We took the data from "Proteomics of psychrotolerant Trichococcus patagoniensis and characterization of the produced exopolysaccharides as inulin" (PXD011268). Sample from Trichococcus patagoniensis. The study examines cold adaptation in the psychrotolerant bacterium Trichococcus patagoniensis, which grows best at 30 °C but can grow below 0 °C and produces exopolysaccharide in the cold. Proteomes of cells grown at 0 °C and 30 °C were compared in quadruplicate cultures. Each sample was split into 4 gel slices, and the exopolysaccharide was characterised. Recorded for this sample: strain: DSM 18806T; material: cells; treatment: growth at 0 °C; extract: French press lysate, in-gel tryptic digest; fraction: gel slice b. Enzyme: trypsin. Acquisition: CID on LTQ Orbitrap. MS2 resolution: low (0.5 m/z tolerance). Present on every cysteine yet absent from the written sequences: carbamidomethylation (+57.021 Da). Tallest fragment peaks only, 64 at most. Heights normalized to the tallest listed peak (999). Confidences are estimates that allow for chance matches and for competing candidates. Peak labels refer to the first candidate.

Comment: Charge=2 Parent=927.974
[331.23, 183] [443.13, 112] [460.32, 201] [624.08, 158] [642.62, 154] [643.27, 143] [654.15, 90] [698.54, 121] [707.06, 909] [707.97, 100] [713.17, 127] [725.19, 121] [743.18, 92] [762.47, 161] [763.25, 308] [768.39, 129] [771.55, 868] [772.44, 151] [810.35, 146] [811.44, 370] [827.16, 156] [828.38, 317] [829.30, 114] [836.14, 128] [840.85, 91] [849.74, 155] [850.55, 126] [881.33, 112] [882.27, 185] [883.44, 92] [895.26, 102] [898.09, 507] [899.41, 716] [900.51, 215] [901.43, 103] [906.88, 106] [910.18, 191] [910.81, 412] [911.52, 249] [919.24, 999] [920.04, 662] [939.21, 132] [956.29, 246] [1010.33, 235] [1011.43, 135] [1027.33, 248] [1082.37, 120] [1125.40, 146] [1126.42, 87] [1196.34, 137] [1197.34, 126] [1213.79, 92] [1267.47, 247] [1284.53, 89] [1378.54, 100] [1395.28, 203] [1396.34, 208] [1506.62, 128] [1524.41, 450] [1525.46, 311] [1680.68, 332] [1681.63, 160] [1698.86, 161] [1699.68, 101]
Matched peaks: prec-H2O^2+ at 919.24 | y13^2+ at 707.06 | y14^2+ at 771.55 | y8 at 899.41 | b15 at 1524.41 | b16 at 1680.68 | y7 at 828.38 | b15 M+1 at 1525.46 | b15^2+ at 763.25 | b10 at 1027.33 | y12-NH3 at 1267.47 | b9 at 956.29 | b10-NH3 or y9-H2O at 1010.33 | y8 M+1 at 900.51 | y3 at 460.32 | y8-NH3 at 882.27 | y2 at 331.23 | b16 M+1 at 1681.63 | b6-H2O at 624.08 | b8 at 827.16 | b8-NH3 or y7-H2O at 810.35 | y10-NH3 at 1125.40 | y5-NH3 or y12^2+ at 643.27 | b9-NH3 at 939.21 | b15-H2O at 1506.62 | b7 at 713.17 | y7 M+1 at 829.30 | b4 at 443.13 | y8-H2O at 881.33 | b14-NH3 at 1378.54 | y8-NH3 M+1 at 883.44 | b16^2+ at 840.85 | y12 at 1284.53 | y10-NH3 M+1 at 1126.42
Possible peptides:
1. ALEEKAANEAPAAEERR, 99%
PTMs: none
Elemental formula: C76H127N25O29
Calculated monoisotopic mass: 1853.9232 Da
Matched intensity: 62%
Cleavages seen: 10 of 16
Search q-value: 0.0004
Source protein: SSU ribosomal protein S1P (C8U37_10772, A0A2T5ILJ9)
Residues the ladder does not order: A1-E3, P11-E14